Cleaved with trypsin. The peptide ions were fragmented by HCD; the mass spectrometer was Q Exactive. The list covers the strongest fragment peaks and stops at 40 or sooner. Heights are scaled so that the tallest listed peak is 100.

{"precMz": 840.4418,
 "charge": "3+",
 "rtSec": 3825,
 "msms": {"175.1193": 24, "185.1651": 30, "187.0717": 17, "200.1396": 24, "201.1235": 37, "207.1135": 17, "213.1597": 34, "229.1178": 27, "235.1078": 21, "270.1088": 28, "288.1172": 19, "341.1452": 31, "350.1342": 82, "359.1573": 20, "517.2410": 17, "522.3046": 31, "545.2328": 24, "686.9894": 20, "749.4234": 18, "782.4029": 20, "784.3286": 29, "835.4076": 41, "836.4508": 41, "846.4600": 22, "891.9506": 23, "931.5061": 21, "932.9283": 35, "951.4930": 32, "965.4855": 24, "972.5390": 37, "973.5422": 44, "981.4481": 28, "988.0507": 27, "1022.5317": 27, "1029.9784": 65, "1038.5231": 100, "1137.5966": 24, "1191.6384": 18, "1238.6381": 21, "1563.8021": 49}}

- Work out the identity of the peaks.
  175.12 [y1+], 522.30 [y4+], 749.42 [y6+], 951.49 [y8+], 1038.52 [y9+], 1137.60 [y10+], 1238.64 [y11+], 1563.80 [y14+], 782.40 [y14++], 846.46 [y15++], 931.51 [y17++], 988.05 [y18++], 187.07 [b2+], 288.12 [b3+], 359.16 [b4+], 545.23 [b5+], 270.11 [b3-H2O+], 341.15 [b4-H2O+], 517.24 [a5+], 185.17 [IV-CO internal], 200.14 [AK internal], 201.12 [VT internal], 213.16 [IV internal], 229.12 [EV internal]

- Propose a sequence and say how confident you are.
  GETAWIVAKPEVTVSDSNIFTVR
Estimated probability: 99%

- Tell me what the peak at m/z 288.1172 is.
  Assignment for m/z 288.1172: b3+, i.e. the first 3 residues (GET), charge 1+.

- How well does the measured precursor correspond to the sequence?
  -1.3 ppm, based on a calculated m/z of 840.4429.